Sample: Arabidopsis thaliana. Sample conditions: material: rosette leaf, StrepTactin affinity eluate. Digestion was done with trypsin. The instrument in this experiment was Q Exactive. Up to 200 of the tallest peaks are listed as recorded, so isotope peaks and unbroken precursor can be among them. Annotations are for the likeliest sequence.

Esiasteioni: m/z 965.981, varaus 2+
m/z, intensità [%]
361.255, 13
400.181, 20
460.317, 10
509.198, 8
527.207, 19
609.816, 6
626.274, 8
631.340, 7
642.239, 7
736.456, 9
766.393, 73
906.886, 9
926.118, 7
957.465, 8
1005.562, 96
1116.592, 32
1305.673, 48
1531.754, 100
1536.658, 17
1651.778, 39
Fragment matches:
460.317 y4
736.456 y6 +LY
1005.562 y9 +PGD
1305.673 y12 +GDQ
1531.754 y14 +PE
766.393 y14 2+
400.181 b5
626.274 b7 +PE
1116.592 y10-NH3
957.465 p-NH3 2+
527.207 internal PEGDQ
Plausible peptides: {"VGGADPEGDQPGDLYVTLK": "90%"}
Molecular formula: C84H131N21O31
Bonds covered: 5 of 18
Precursor neutral mass: 1929.947 Da
Residues the ladder does not order: V1-D5, P6-E7, G8-Q10, P11-D13, L14-Y15, V16-K19